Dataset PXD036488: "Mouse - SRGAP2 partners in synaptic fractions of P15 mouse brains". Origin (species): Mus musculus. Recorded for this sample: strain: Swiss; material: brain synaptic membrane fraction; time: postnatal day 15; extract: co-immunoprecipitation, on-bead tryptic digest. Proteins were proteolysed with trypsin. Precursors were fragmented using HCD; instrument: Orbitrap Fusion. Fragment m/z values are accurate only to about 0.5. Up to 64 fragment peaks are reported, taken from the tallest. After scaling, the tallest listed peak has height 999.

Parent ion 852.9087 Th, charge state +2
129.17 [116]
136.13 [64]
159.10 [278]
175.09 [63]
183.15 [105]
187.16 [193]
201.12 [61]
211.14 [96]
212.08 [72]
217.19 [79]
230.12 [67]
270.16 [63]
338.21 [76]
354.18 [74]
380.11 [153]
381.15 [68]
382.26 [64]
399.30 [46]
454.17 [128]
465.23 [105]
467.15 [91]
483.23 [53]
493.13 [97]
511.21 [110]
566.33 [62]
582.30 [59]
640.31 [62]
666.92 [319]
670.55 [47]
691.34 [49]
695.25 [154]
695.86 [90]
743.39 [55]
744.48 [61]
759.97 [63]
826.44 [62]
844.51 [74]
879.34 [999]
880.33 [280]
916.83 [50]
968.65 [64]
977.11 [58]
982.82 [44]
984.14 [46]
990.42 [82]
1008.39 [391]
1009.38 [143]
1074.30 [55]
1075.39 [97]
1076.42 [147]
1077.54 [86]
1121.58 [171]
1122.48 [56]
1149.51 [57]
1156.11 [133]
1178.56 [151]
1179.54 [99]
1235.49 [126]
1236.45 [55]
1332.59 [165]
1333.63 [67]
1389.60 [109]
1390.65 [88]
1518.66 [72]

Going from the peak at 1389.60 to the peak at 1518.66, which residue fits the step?
Spacing 129.06 -> glutamate (E), residue mass 129.04.

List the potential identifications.
SVEGPGGLEPSLDEYR
Conf.: 99%

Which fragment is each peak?
136.13 -> immonium Y; 159.10 -> a2; 175.09 -> y1; 187.16 -> b2; 338.21 -> y2; 467.15 -> y3; 566.33 -> b7-H2O; 582.30 -> y4; 666.92 -> y12++; 695.25 -> y5; 759.97 -> y14++; 826.44 -> b9; 879.34 -> y7; 880.33 -> y7 M+1; 990.42 -> y8-H2O; 1008.39 -> y8; 1009.38 -> y8 M+1; 1121.58 -> y9; 1122.48 -> y9 M+1; 1178.56 -> y10; 1179.54 -> y10 M+1; 1235.49 -> y11; 1236.45 -> y11 M+1; 1332.59 -> y12; 1333.63 -> y12 M+1; 1389.60 -> y13; 1390.65 -> y13 M+1; 1518.66 -> y14

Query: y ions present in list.
y1, y2, y3, y4, y5, y7, y8, y9, y10, y11, y12, y13 and y14.

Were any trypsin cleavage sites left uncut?
No missed sites.

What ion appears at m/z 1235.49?
For m/z 1235.49, the assignment is y11: the last 11 residues (GGLEPSLDEYR), charge 1+.

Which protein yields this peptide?
Protein FAM171A2 (Fam171a2, A2A699), residues 445 to 460.